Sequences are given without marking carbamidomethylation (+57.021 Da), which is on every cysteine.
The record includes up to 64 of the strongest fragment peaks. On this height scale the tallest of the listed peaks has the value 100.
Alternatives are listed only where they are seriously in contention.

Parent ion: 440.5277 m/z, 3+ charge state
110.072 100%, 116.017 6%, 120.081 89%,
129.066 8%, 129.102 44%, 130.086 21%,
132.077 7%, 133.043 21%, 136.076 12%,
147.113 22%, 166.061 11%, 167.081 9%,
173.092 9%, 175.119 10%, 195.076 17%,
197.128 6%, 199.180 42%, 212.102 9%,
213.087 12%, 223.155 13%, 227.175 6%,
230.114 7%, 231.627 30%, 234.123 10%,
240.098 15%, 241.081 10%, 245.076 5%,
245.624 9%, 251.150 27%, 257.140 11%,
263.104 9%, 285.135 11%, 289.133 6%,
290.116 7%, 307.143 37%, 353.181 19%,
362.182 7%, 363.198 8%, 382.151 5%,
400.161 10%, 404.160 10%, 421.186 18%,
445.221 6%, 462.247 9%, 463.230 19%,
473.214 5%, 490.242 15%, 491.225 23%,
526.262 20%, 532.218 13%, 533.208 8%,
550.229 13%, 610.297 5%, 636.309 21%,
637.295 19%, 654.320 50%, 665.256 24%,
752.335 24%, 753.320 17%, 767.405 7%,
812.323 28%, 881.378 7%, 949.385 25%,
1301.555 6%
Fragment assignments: y1 (147.11); y2 (307.14); y3 (421.19); y4 (550.23); y5 (665.26); y6 (812.32); y7 (949.39); y1-H2O (129.10); y1-NH3 (130.09); y2-H2O (289.13); y2-NH3 (290.12); y3-NH3 (404.16); y4-H2O (532.22); y4-NH3 (533.21); b2-H2O (240.10); b2-NH3 (241.08); b3-H2O (353.18); b4-H2O (490.24); b4-NH3 (491.23); b4-H2O++ (245.62); b6-H2O (752.34); b6-NH3 (753.32); b7-H2O (881.38); a2 (230.11); int(LH-CO) (223.16); int(DE) (245.08); int(LH) (251.15); int(HF-CO) (257.14); int(FD) (263.10); int(HF) (285.14); int(HFD) (400.16); imm H (110.07); imm F (120.08); imm C(cam) (133.04)
Leading candidate: QELHFDENCK - 99%
PTMs: only the fixed ones | Elemental formula: C55H82N16O20S | Monoisotopic mass: 1318.5612 Da | Error: +0.1 ppm | Share of listed intensity explained: 65% | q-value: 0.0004

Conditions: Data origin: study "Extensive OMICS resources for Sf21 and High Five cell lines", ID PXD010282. Species in the dataset: Spodoptera frugiperda and Trichoplusia ni. Experimental condition: strain: Sf21; material: cells; extract: tryptic peptides, high pH reversed-phase prefractionated; method: MaxQuant Andromeda peak list, HCD FTMS. The enzyme used for digestion was trypsin. Note that fragments of known charge are reported as if singly charged.